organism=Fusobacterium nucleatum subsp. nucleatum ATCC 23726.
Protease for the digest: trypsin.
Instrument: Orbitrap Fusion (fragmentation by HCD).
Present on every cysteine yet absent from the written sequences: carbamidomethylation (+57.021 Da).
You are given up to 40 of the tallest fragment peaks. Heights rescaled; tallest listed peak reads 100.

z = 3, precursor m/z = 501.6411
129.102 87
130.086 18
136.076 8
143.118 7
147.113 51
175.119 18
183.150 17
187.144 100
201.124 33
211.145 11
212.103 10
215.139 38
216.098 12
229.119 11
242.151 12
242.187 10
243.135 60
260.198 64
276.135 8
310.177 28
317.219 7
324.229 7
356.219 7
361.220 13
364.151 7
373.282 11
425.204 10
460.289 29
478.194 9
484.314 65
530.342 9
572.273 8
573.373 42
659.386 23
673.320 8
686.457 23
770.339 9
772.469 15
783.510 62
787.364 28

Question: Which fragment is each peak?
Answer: 175.119: y1, 361.220: y3, 460.289: y4, 573.373: y5, 686.457: y6, 783.510: y7

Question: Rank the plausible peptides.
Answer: KFQSTKPLLVSVR
Certainty: confident, 99%

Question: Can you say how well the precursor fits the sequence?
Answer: m/z calculated: 501.6400. Resulting error: +2.3 ppm.

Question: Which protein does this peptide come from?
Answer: Pyruvate, phosphate dikinase (ppdK, D5RDT8), residues 78 to 90.

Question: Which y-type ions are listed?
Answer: y1, y3, y4, y5, y6 and y7.